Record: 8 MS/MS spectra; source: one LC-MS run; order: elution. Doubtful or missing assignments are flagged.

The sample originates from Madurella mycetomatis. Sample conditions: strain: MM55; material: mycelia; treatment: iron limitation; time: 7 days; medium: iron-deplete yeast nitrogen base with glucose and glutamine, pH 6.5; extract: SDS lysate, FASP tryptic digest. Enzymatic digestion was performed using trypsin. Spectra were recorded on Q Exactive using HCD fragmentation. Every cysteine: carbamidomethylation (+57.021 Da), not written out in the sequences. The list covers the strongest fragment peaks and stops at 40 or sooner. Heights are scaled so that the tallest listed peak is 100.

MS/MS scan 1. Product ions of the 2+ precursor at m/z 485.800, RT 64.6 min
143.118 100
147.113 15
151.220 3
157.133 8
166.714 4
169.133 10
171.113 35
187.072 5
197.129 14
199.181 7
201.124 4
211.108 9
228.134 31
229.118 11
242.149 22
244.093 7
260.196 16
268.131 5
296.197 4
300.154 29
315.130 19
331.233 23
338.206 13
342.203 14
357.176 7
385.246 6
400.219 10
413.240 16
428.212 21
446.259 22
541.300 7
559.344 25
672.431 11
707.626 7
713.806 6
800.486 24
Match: GLGAIIDALK - 99%
Modifications: none
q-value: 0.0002
Protein: Plasma membrane ATPase (MMYC01_206915, A0A175VWV0)
Fragment matches:
143.118 100 a2
147.113 15 y1
151.220 3 none
157.133 8 none
166.714 4 none
169.133 10 none
171.113 35 b2
187.072 5 internal DA
197.129 14 none
199.181 7 none
201.124 4 internal ID-CO
211.108 9 none
228.134 31 b3
229.118 11 internal ID
242.149 22 internal LGA
244.093 7 none
260.196 16 y2
268.131 5 none
296.197 4 none
300.154 29 internal IDA
315.130 19 none
331.233 23 y3
338.206 13 none
342.203 14 internal IID
357.176 7 none
385.246 6 none
400.219 10 none
413.240 16 internal AIID
428.212 21 none
446.259 22 y4
541.300 7 none
559.344 25 y5
672.431 11 y6
707.626 7 none
713.806 6 none
800.486 24 y8

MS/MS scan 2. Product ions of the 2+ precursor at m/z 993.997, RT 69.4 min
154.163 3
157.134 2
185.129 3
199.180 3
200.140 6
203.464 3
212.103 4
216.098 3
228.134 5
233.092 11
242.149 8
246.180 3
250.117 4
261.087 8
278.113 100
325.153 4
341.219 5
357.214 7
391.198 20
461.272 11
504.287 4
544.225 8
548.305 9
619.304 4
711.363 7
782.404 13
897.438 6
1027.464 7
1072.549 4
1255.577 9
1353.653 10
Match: YNIIQVDLEDAYSSQVK via the M+2 peak - 99%
Modifications: none
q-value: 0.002
Protein: 26S proteasome regulatory subunit 6B homolog (MMYC01_205740, A0A175W1H7)
Fragment matches:
154.163 3 none
157.134 2 none
185.129 3 none
199.180 3 none
200.140 6 internal NI-CO
203.464 3 none
212.103 4 none
216.098 3 internal SQ
228.134 5 internal NI
233.092 11 none
242.149 8 internal IQ
246.180 3 y2
250.117 4 a2
261.087 8 b2-NH3
278.113 100 b2
325.153 4 none
341.219 5 internal NII
357.214 7 y3-NH3
391.198 20 b3
461.272 11 y4
504.287 4 b4
544.225 8 none
548.305 9 y5
619.304 4 none
711.363 7 y6
782.404 13 y7
897.438 6 y8
1027.464 7 none
1072.549 4 none
1255.577 9 none
1353.653 10 y12

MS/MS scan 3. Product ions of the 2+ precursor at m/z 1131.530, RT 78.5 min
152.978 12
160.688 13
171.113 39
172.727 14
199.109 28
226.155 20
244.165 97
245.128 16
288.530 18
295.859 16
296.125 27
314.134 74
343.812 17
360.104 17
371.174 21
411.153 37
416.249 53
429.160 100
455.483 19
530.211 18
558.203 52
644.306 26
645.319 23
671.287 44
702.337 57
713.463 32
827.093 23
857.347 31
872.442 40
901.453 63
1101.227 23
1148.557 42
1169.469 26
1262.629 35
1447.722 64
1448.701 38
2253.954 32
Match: AAPTDDELGELFEGIGNDTAPK via the M+2 peak - 90%
Modifications: none
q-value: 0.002
Protein: Maintenance of telomere capping protein 1 (MMYC01_205457, A0A175VZN9)
Fragment matches:
152.978 12 none
160.688 13 none
171.113 39 none
172.727 14 none
199.109 28 none
226.155 20 y2-H2O
244.165 97 y2
245.128 16 none
288.530 18 none
295.859 16 none
296.125 27 internal PTD-H2O
314.134 74 internal PTD
343.812 17 none
360.104 17 internal DDE
371.174 21 none
411.153 37 none
416.249 53 y4
429.160 100 internal PTDD
455.483 19 none
530.211 18 none
558.203 52 internal PTDDE
644.306 26 none
645.319 23 y6
671.287 44 internal PTDDEL
702.337 57 y7
713.463 32 none
827.093 23 none
857.347 31 none
872.442 40 y9
901.453 63 none
1101.227 23 none
1148.557 42 y11
1169.469 26 none
1262.629 35 none
1447.722 64 none
1448.701 38 none
2253.954 32 none

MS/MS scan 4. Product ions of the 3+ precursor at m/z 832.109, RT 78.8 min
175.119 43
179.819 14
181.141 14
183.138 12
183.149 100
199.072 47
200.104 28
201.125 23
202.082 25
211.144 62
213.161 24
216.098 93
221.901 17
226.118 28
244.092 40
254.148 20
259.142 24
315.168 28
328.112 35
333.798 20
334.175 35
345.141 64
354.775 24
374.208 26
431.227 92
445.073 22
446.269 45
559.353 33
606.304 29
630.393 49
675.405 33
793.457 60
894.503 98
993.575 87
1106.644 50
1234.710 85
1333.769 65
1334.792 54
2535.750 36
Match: TNELAAGMEDKVQLVTYAIGITR via the M+1 peak - 99%
Modifications: none
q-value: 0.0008
Protein: Mitochondrial import inner membrane translocase subunit TIM44 (MMYC01_201805, A0A175WGP5)
Fragment matches:
175.119 43 y1
179.819 14 none
181.141 14 none
183.138 12 none
183.149 100 none
199.072 47 b2-NH3
200.104 28 internal AAG
201.125 23 internal VT
202.082 25 none
211.144 62 none
213.161 24 internal LV
216.098 93 b2
221.901 17 none
226.118 28 none
244.092 40 internal NE
254.148 20 none
259.142 24 y2-NH3
315.168 28 none
328.112 35 b3-NH3
333.798 20 none
334.175 35 none
345.141 64 b3
354.775 24 none
374.208 26 none
431.227 92 none
445.073 22 none
446.269 45 y4
559.353 33 y5
606.304 29 none
630.393 49 y6
675.405 33 none
793.457 60 y7
894.503 98 y8
993.575 87 y9
1106.644 50 y10
1234.710 85 y11
1333.769 65 y12
1334.792 54 none
2535.750 36 none

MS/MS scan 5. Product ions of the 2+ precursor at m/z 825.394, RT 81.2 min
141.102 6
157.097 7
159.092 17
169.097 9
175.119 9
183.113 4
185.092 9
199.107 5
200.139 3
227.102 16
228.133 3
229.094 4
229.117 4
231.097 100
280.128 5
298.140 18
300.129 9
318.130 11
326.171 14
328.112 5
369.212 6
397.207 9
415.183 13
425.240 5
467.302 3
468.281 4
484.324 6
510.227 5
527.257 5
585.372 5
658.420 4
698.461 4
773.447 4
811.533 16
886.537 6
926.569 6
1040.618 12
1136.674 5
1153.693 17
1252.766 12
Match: NLNNAFAYDLVPSPD - 85%
Modifications: none
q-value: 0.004
Protein: Cytochrome c oxidase subunit 6, mitochondrial (MMYC01_201451, A0A175WCH5)
Fragment matches:
141.102 6 none
157.097 7 none
159.092 17 none
169.097 9 none
175.119 9 none
183.113 4 none
185.092 9 none
199.107 5 none
200.139 3 a2
227.102 16 none
228.133 3 b2
229.094 4 none
229.117 4 none
231.097 100 y2
280.128 5 none
298.140 18 none
300.129 9 internal NNA
318.130 11 y3
326.171 14 none
328.112 5 none
369.212 6 none
397.207 9 none
415.183 13 y4
425.240 5 internal DLVP
467.302 3 none
468.281 4 none
484.324 6 none
510.227 5 b5-NH3
527.257 5 b5
585.372 5 none
658.420 4 none
698.461 4 none
773.447 4 none
811.533 16 none
886.537 6 none
926.569 6 none
1040.618 12 none
1136.674 5 none
1153.693 17 none
1252.766 12 none

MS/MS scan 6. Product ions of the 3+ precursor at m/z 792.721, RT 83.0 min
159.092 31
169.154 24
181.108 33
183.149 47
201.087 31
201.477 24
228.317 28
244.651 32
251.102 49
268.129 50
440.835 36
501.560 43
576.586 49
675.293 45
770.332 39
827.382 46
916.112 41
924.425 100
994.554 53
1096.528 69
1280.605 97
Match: LAFQEFM[+15.9949]IVPSTAPSFSEAMR via the M+1 peak - 60%
Fragment matches:
159.092 31 none
169.154 24 none
181.108 33 none
183.149 47 none
201.087 31 none
201.477 24 none
228.317 28 none
244.651 32 none
251.102 49 none
268.129 50 none
440.835 36 none
501.560 43 none
576.586 49 none
675.293 45 none
770.332 39 none
827.382 46 y7
916.112 41 none
924.425 100 y8
994.554 53 none
1096.528 69 y10
1280.605 97 y12

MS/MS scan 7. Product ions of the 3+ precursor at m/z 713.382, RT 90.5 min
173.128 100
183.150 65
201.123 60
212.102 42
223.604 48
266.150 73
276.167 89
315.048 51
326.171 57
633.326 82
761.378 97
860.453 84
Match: TVNPVSIPIDELVQEVETR - 90%
Modifications: none
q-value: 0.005
Protein: Clathrin heavy chain (MMYC01_202947, A0A175WAT4)
Fragment matches:
173.128 100 a2
183.150 65 none
201.123 60 b2
212.102 42 internal NP
223.604 48 none
266.150 73 none
276.167 89 y2
315.048 51 none
326.171 57 internal PID
633.326 82 y5
761.378 97 y6
860.453 84 y7

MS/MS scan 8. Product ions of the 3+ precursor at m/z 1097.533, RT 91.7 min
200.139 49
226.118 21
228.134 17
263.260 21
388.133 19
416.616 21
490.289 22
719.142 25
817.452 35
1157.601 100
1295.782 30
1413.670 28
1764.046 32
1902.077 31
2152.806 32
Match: NLNEEN[+0.9840]GGIWFTKEDLDGVPQDVLDTLEK via the M+1 peak - 45% or NLN[+0.9840]EENGGIWFTKEDLDGVPQDVLDTLEK via the M+1 peak - 10%
Fragment matches (best match):
200.139 49 a2
226.118 21 internal PQ
228.134 17 b2
263.260 21 none
388.133 19 none
416.616 21 none
490.289 22 y4
719.142 25 none
817.452 35 y7
1157.601 100 y10
1295.782 30 none
1413.670 28 none
1764.046 32 none
1902.077 31 none
2152.806 32 none